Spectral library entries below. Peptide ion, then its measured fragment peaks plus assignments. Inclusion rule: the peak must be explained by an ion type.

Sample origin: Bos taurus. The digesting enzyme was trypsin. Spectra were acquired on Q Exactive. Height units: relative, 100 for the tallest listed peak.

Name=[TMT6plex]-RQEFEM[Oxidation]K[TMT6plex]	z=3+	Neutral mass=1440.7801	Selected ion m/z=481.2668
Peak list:
102.055=9.8 [imm E]
120.081=24.8 [imm F]
193.639=2.7 [b(1)^2+]
230.171=11.5 [intact tag]
249.153=1.5 [b(2)-NH3^2+]
257.667=2.5 [b(2)^2+]
322.189=13.0 [b(3)^2+]
376.275=10.4 [y(1)]
386.271=2.8 [b(1)]
395.724=1.8 [b(4)^2+]
459.312=15.8 [y(2)-CH4SO]
459.934=100.0 [precursor-CH4SO^3+]
475.265=1.6 [precursor-H2O^3+]
497.302=7.5 [b(2)-NH3]
523.312=2.2 [y(2)]
588.354=6.4 [y(3)-CH4SO]
626.345=11.5 [b(3)-NH3]
735.423=3.7 [y(4)-CH4SO]
773.413=4.3 [b(4)-NH3]
902.454=2.1 [b(5)-NH3]
919.480=2.6 [b(5)]
//
Confidence: high

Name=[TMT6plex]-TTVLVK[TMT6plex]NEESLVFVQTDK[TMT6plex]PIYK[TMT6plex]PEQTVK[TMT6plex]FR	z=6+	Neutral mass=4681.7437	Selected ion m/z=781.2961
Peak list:
101.071=9.6 [imm Q]
102.055=11.1 [imm E]
120.081=74.9 [imm F]
136.076=53.4 [imm Y]
173.128=9.5 [internal TV-CO]
175.119=28.1 [y(1)]
201.123=8.2 [internal TV]
230.170=100.0 [intact tag]
432.266=8.9 [b(2)]
531.337=22.3 [b(3)]
550.876=30.3 [b(6)^2+]
607.899=12.7 [b(7)^2+]
617.361=9.6 [y(8)^2+]
644.419=22.1 [b(4)]
672.420=17.3 [b(8)^2+]
736.941=25.0 [b(9)^2+]
743.484=8.0 [b(5)]
771.451=21.6 [b(10)-H2O^2+]
827.994=8.2 [b(11)-H2O^2+]
836.997=40.2 [b(11)^2+]
846.509=15.5 [y(15)^3+]
886.533=30.8 [b(12)^2+]
889.196=20.7 [y(16)^3+]
922.217=22.1 [y(17)^3+]
960.064=12.6 [b(13)^2+]
971.243=28.2 [y(18)^3+]
982.587=9.2 [y(12)^2+]
//
Confidence: high

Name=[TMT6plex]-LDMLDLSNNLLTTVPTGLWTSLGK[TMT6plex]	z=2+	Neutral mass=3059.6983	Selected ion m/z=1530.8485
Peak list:
199.107=12.8 [internal PT]
201.123=12.8 [internal LS]
230.170=95.8 [intact tag]
343.254=12.3 [b(1)]
376.276=28.1 [y(1)]
433.298=38.4 [y(2)]
458.282=49.4 [b(2)]
546.381=14.7 [y(3)]
589.322=24.2 [b(3)]
633.418=17.6 [y(4)]
702.406=20.5 [b(4)]
734.461=29.9 [y(5)]
817.432=82.6 [b(5)]
920.538=22.1 [y(6)]
930.521=26.4 [b(6)]
1131.583=14.3 [b(8)]
1245.640=26.5 [b(9)]
1270.731=8.8 [y(10)-H2O]
1288.746=100.0 [y(10)]
1358.712=20.0 [b(10)]
1387.812=10.2 [y(11)]
1471.807=18.7 [b(11)]
1572.853=8.6 [b(12)]
1655.878=13.1 [b(13)-H2O]
//
Confidence: fairly high

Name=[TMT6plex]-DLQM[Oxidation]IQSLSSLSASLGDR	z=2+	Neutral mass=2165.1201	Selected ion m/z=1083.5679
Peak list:
112.087=8.3 [imm R-NH3]
158.093=9.1 [y(1)-NH3]
175.119=75.4 [y(1)]
230.171=81.7 [intact tag]
330.142=10.4 [y(3)-NH3]
345.198=100.0 [b(1)]
347.167=9.3 [y(3)]
430.287=22.9 [a(2)]
443.228=6.5 [y(4)-NH3]
458.282=46.7 [b(2)]
460.253=4.9 [y(4)]
530.261=5.8 [y(5)-NH3]
547.283=7.6 [y(5)]
558.344=13.1 [a(3)]
586.340=87.4 [b(3)]
618.320=7.5 [y(6)]
688.329=5.0 [y(7)-NH3]
705.355=12.3 [y(7)]
818.443=5.3 [y(8)]
1074.570=20.8 [precursor-H2O^2+]
1075.058=26.5 [precursor-NH3^2+]
1580.805=16.2 [y(15)]
1708.847=8.6 [y(16)]
1821.946=6.9 [y(17)]
//
Confidence: high

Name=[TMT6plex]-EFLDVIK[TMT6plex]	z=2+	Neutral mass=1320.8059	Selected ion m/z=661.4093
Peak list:
120.081=12.4 [imm F]
230.170=100.0 [intact tag]
233.165=2.4 [internal FL-CO]
261.160=2.5 [internal FL]
331.218=23.8 [a(1)]
359.212=50.9 [b(1)]
376.275=52.4 [y(1)]
475.255=1.8 [internal FLDV]
478.286=9.4 [a(2)]
489.359=23.3 [y(2)]
506.281=27.8 [b(2)]
588.427=33.1 [y(3)]
591.370=5.3 [a(3)]
619.364=13.2 [b(3)]
652.406=3.4 [precursor-H2O^2+]
703.454=16.9 [y(4)]
734.391=73.6 [b(4)]
805.465=3.4 [a(5)]
816.538=10.8 [y(5)]
833.460=23.8 [b(5)]
946.542=13.2 [b(6)]
963.605=13.6 [y(6)]
//
Confidence: high